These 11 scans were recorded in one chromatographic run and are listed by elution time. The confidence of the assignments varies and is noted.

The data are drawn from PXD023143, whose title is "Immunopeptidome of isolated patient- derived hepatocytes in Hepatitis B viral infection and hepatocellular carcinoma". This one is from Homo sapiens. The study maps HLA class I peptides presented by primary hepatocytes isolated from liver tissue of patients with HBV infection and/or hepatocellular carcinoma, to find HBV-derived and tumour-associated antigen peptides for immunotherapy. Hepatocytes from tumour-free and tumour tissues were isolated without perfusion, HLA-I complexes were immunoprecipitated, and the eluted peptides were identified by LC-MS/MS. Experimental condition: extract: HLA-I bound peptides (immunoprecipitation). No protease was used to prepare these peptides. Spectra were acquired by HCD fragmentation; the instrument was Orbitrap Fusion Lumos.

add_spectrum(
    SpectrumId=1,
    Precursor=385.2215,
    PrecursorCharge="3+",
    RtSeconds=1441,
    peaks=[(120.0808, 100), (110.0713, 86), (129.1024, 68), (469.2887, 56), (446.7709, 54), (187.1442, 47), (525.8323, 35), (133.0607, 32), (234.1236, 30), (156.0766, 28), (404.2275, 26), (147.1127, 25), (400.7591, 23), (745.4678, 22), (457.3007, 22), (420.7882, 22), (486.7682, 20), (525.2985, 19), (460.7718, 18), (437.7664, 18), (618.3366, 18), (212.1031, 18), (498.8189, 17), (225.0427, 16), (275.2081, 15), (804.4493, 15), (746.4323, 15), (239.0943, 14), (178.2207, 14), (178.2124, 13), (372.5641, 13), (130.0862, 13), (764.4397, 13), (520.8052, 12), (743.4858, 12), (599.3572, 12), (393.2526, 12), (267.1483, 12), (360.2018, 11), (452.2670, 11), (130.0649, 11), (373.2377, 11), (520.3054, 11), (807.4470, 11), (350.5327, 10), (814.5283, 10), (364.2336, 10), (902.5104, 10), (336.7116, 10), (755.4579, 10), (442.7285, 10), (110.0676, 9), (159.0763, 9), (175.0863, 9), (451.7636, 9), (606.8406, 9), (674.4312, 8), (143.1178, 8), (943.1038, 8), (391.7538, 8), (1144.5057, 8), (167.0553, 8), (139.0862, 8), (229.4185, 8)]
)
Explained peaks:
* 120.0808 = F immonium
* 129.1024 = y1-H2O
* 446.7709 = y7²⁺
* 234.1236 = a2
* 147.1127 = y1
* 745.4678 = y6
* 437.7664 = y7-H2O²⁺
* 275.2081 = y2
* 130.0862 = y1-NH3
* 520.8052 = y8²⁺ M+1
* 373.2377 = y6²⁺
* 520.3054 = y8²⁺
* 364.2336 = y6-H2O²⁺
* 674.4312 = y5
Match: NFFAKRDKK - confident

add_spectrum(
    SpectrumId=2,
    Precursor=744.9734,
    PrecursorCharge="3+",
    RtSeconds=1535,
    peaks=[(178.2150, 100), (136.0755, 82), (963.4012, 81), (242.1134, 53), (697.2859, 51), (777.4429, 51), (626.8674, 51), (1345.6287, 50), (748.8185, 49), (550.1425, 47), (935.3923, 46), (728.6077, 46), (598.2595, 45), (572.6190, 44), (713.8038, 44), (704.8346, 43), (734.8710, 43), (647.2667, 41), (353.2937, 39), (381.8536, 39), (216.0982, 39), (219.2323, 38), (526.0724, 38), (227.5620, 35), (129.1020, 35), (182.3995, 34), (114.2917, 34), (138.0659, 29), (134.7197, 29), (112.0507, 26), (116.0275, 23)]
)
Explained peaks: nothing assigned
Match: none found

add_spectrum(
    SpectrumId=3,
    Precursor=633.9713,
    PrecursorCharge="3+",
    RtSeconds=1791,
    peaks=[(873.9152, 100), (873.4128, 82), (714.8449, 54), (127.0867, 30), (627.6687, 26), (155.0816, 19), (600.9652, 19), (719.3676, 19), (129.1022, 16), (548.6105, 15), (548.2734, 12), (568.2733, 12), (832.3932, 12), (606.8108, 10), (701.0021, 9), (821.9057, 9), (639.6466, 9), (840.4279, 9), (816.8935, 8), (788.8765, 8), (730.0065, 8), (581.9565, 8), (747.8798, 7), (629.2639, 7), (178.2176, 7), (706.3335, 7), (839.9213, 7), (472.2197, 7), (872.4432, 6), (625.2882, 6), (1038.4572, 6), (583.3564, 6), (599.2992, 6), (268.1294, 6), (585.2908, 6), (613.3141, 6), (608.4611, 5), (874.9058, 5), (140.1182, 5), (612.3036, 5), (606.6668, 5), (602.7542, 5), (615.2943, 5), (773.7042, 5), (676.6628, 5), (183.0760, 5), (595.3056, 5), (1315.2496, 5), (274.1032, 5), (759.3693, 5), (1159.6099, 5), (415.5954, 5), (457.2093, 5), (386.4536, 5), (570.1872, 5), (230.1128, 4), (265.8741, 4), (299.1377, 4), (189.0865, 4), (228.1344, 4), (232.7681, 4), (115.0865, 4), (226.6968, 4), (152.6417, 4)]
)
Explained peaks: nothing assigned
Match: unidentified

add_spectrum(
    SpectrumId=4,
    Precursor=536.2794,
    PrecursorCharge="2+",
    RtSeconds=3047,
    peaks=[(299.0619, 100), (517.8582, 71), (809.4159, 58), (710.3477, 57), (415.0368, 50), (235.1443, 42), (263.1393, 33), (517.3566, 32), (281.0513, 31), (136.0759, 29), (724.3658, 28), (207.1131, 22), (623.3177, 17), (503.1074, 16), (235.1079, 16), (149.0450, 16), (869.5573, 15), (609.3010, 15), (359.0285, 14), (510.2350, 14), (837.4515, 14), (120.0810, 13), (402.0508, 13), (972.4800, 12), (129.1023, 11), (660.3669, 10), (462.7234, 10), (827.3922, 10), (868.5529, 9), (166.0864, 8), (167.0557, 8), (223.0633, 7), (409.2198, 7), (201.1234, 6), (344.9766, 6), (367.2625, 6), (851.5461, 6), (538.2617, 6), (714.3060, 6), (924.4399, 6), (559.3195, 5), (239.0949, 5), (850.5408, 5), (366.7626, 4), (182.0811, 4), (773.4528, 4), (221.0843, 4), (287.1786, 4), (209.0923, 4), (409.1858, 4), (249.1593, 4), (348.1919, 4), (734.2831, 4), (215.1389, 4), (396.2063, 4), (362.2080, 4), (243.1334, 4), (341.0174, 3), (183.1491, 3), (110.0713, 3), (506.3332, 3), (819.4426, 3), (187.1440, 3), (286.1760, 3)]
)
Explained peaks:
* 809.4159 = y7
* 710.3477 = y6
* 235.1443 = a2
* 263.1393 = b2
* 136.0759 = Y immonium
* 609.3010 = y5
* 120.0810 = F immonium
* 972.4800 = y8
* 166.0864 = y1
* 409.2198 = y3
* 538.2617 = y4
* 396.2063 = y7-H2O²⁺
* 362.2080 = b3
Match: VYVTAESRF - confident

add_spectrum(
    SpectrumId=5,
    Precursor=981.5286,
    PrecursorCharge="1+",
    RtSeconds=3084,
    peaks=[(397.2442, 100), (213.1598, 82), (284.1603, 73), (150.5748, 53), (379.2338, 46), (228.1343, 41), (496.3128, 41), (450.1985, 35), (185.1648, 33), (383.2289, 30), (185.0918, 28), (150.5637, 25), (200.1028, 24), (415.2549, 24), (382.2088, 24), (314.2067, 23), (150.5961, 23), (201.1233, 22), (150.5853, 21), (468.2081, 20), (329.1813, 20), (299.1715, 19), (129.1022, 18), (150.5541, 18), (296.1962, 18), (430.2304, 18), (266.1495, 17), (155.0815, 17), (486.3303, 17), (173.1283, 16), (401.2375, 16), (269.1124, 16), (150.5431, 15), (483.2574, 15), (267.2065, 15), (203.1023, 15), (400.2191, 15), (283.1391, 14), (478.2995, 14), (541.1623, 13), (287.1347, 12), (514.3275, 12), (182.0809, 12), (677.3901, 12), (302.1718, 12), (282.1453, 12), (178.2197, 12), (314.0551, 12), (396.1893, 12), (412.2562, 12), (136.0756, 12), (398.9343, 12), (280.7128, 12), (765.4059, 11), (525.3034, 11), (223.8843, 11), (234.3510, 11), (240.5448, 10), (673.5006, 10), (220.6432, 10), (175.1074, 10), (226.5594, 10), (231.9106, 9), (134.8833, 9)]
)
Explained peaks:
* 397.2442 = b4-H2O
* 213.1598 = b2
* 284.1603 = int VTT-H2O
* 496.3128 = b5-H2O
* 450.1985 = y4-H2O
* 185.1648 = a2
* 415.2549 = b4
* 314.2067 = b3
* 468.2081 = y4
* 329.1813 = int TVQ
* 299.1715 = int VQA
* 430.2304 = int TTVQ
* 486.3303 = a5
* 401.2375 = int VTTV
* 269.1124 = y2
* 400.2191 = int TVQA
* 287.1347 = int QAS
* 514.3275 = b5
* 182.0809 = y1
* 302.1718 = int VTT
* 136.0756 = Y immonium
Match: IVTTVQASY - fairly confident

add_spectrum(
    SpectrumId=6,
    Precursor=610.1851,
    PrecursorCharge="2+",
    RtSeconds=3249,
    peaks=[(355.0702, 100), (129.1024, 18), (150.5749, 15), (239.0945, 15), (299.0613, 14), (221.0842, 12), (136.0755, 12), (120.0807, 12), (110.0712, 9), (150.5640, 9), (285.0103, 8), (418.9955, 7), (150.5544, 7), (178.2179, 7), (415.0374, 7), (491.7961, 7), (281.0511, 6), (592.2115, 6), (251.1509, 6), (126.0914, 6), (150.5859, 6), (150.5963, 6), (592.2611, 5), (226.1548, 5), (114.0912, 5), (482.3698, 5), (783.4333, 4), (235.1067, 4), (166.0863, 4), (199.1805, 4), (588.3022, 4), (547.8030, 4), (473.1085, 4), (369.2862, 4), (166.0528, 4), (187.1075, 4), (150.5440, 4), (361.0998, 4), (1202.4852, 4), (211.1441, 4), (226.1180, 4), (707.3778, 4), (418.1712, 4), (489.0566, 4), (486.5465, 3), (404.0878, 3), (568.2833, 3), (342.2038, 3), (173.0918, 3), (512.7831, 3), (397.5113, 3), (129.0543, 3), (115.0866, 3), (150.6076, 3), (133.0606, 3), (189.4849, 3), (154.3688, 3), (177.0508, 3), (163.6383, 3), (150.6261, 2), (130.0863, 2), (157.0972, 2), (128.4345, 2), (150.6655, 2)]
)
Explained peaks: nothing assigned
Match: no confident match

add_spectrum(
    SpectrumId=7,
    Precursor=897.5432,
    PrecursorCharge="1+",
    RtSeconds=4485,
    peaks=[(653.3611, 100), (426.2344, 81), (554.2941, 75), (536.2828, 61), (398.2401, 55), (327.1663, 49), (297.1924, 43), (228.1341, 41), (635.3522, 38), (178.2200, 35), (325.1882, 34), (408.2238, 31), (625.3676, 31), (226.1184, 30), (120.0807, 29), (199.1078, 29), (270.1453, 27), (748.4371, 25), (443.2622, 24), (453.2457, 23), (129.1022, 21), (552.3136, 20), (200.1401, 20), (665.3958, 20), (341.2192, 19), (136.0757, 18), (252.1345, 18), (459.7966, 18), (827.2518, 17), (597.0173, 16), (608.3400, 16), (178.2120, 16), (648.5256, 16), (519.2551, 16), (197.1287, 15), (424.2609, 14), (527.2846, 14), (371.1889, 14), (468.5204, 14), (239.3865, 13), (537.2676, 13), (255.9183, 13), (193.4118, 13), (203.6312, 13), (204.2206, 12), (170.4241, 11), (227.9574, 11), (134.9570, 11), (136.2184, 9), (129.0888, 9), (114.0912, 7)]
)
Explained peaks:
* 653.3611 = b7
* 426.2344 = b5
* 554.2941 = b6
* 536.2828 = b6-H2O
* 398.2401 = a5
* 327.1663 = b4
* 228.1341 = int VQ
* 635.3522 = b7-H2O
* 325.1882 = int PAGV
* 408.2238 = b5-H2O
* 625.3676 = a7
* 226.1184 = int PAG
* 199.1078 = b2
* 270.1453 = b3
* 748.4371 = b8-H2O
* 453.2457 = int PAGVQ
* 552.3136 = int PAGVQV
* 200.1401 = int VQ-CO
* 341.2192 = int QVI
* 537.2676 = b6-NH3
* 114.0912 = y1-H2O
Match: TPAGVQVIL - fairly confident

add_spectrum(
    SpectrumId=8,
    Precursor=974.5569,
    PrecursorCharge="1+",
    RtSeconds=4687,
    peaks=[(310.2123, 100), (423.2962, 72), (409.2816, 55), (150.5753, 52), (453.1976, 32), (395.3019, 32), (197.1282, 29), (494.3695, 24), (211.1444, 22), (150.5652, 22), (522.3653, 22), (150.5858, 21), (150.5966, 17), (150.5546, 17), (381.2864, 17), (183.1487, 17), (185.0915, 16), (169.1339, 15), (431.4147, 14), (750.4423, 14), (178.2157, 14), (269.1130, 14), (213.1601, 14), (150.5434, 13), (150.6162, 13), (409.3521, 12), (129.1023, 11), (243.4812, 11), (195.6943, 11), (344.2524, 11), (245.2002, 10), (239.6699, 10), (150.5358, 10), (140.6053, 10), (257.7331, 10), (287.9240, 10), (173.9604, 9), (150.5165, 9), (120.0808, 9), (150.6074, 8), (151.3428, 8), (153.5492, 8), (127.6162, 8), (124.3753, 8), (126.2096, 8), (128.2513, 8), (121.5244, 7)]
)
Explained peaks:
* 310.2123 = b3
* 423.2962 = b4
* 409.2816 = int PVLV
* 453.1976 = y4
* 395.3019 = a4
* 494.3695 = a5
* 211.1444 = b2
* 522.3653 = b5
* 183.1487 = a2
* 269.1130 = y2
Match: LPVLVPSSY - fairly confident

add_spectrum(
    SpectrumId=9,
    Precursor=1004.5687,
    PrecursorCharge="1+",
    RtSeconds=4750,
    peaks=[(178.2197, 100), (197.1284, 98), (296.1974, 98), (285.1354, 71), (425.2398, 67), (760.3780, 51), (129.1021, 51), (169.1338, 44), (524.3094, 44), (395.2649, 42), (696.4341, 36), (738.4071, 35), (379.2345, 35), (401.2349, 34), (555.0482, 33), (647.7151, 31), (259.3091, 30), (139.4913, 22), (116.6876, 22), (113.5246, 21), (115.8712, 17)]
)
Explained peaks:
* 197.1284 = b2
* 296.1974 = b3
* 425.2398 = int PVVE
* 169.1338 = a2
* 524.3094 = b5
* 395.2649 = b4
Match: VPVVESLVY - fairly confident

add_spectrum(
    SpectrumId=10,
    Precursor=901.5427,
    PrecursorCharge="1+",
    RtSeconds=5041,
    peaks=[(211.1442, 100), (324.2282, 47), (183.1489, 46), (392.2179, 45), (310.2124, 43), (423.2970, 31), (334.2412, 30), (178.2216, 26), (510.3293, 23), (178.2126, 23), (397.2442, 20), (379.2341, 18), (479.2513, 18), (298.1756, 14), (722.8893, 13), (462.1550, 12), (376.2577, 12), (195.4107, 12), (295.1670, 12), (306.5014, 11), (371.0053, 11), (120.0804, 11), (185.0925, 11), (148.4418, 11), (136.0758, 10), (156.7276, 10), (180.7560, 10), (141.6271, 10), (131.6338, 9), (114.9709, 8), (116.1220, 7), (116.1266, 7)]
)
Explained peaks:
* 211.1442 = b2
* 324.2282 = b3
* 183.1489 = a2
* 392.2179 = y3
* 310.2124 = int PIV
* 423.2970 = b4
* 510.3293 = b5
* 397.2442 = int PIVS
* 479.2513 = y4
* 298.1756 = int SPL
* 295.1670 = y2
* 185.0925 = int SP
* 136.0758 = Y immonium
Match: LPIVSPLY - fairly confident

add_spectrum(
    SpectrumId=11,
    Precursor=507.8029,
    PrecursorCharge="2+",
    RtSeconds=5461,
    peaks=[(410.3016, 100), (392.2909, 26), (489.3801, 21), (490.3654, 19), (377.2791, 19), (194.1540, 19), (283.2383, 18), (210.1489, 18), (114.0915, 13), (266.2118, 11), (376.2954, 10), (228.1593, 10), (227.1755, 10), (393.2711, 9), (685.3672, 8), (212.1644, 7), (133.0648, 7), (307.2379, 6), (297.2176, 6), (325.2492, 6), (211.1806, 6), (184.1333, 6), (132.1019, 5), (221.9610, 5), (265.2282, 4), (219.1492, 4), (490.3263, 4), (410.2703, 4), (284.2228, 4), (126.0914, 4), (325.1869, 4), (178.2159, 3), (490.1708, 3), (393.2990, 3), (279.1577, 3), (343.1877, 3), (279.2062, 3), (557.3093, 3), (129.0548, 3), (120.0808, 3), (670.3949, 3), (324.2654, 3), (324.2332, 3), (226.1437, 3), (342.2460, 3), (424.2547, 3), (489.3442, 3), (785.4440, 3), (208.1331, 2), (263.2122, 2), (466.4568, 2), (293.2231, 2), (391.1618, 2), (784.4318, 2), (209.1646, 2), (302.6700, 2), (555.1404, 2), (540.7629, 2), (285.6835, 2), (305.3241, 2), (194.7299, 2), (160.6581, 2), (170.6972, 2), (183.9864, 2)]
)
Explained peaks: nothing assigned
Match: unknown